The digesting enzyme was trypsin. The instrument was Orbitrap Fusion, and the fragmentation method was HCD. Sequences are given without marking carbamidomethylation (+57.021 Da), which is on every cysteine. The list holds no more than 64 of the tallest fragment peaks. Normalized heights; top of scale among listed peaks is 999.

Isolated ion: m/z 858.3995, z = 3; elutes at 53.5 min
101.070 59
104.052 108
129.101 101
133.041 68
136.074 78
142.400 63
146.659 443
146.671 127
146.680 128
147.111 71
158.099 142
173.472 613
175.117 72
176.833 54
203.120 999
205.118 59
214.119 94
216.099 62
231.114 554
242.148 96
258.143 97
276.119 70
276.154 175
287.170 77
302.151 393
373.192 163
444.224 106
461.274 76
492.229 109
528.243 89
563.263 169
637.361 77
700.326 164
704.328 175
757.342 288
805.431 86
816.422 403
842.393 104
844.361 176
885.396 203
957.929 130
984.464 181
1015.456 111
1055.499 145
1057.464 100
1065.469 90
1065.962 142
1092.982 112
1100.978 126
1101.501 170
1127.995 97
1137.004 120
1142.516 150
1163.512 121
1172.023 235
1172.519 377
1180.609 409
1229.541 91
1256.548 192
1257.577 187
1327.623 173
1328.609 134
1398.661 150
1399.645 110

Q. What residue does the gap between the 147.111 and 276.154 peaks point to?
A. A gap of 129.043 fits glutamate (E), residue mass 129.043.

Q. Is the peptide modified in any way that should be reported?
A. Nope.

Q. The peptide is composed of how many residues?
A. 25 residues long.

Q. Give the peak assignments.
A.
- y1 +K, 147.111
- y2 +E, 276.154
- y4 +SE, 492.229
- y5 +A, 563.263
- y6 +H, 700.326
- y7 +G, 757.342
- y8 +Q, 885.396
- y9 +V, 984.464
- y10 +A, 1055.499
- y11 +S, 1142.516
- y13 +AN, 1327.623
- y14 +A, 1398.661
- y16^2 +CE, 844.361
- y18^2 +NL, 957.929
- y20^2 +TN, 1065.469
- y21^2 +A, 1100.978
- y23^2 +AA, 1172.023
- b2 +MV, 231.114
- b3 +A, 302.151
- b4 +A, 373.192
- b5 +A, 444.224
- y1-18, 129.101
- y2-18, 258.143
- y22-17^2, 1127.995
- y23-17^2, 1163.512
- a2, 203.120
- internal AAA, 214.119
- internal VAA, 242.148
- immonium Q, 101.070
- immonium M, 104.052
- immonium C(cam), 133.041
- y20^2 isotope, 1065.962
- y23^2 isotope, 1172.519

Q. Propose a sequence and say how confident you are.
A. MVAAATNNLCEAANSAVQGHASEEK
ID confidence: 99%
Other candidates: none close

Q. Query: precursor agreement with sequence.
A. The calculated m/z comes out at 858.3955, for an error of +4.7 ppm.

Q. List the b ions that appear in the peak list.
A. b2, b3, b4 and b5.

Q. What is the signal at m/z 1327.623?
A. The peak at m/z 1327.623 is assigned to y13, which represents the last 13 residues (ANSAVQGHASEEK), charge 1+.

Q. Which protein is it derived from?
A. Talin-1 isoform X1 (ROHU_010429, A0A498LW71), residues 2361 to 2385; the same sequence is also encoded elsewhere (other genes: 1).